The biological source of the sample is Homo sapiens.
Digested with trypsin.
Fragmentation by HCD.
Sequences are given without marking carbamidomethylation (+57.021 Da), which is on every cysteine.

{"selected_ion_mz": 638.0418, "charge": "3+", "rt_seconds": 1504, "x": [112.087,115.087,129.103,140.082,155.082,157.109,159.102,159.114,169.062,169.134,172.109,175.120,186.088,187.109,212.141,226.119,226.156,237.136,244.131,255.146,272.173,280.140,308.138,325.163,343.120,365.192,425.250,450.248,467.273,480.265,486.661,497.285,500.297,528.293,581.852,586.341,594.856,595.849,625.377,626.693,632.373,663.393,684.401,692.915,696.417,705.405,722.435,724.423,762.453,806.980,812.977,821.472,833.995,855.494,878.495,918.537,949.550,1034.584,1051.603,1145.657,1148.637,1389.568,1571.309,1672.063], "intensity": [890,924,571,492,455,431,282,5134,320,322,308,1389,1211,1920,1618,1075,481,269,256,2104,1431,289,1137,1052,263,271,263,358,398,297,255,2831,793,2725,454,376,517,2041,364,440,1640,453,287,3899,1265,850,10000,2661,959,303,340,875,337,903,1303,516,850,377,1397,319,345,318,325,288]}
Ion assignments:
175.120  y1
272.173  y2
497.285  y4
625.377  y5
722.435  y6
594.856  y11++
692.915  y13++
187.109  b2
244.131  b3
528.293  b5
724.423  b7
821.472  b8
878.495  b9
1034.584  b11
595.849  b12++
157.109  y1-H2O
255.146  y2-NH3
480.265  y4-NH3
705.405  y6-NH3
918.537  y8-NH3
586.341  y11-NH3++
684.401  y13-NH3++
762.453  y14-NH3++
226.119  b3-H2O
159.114  a2
500.297  a5
696.417  a7
632.373  parent-NH3+++
155.082  internal PG
186.088  internal GQ
226.156  internal PK
467.273  internal PGVGR
112.087  imm. R-NH3
Peptide matches:
* SVGQRPVPGVGRPKPQPR, probability 0.99
Modified residues: none | Molecular formula: C83H142N30O22 | Calculated mass: 1911.0915 Da | Precursor mass error: +6.3 ppm | Share of listed intensity explained: 76% | Bond coverage: 12 of 17 | Organism: Homo sapiens | Stretches of unproven order: S1-V2, Q4-R5, P6-V7, V10-G11, P15-Q16